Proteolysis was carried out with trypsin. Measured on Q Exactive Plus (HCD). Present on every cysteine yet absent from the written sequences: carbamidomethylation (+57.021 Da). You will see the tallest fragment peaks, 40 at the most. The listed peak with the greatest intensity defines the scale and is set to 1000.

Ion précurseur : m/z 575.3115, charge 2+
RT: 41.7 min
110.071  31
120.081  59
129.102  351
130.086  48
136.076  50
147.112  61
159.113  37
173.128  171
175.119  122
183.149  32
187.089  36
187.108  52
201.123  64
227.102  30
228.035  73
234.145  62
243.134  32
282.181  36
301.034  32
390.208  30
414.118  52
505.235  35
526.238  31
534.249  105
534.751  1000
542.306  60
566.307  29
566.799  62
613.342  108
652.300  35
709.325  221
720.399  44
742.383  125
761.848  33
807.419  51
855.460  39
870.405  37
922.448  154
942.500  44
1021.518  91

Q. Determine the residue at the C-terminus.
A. K, lysine.

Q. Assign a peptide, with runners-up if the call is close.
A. KVDSPEFLSK
Reliability: high, 99%

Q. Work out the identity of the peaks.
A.
y1-18: 129.10
y8: 922.45
y9: 1021.52
y2: 234.15
parent-17^2: 566.80
y1: 147.11
immonium F: 120.08
y7: 807.42
y1-17: 130.09
y6: 720.40
parent-18^2: 566.31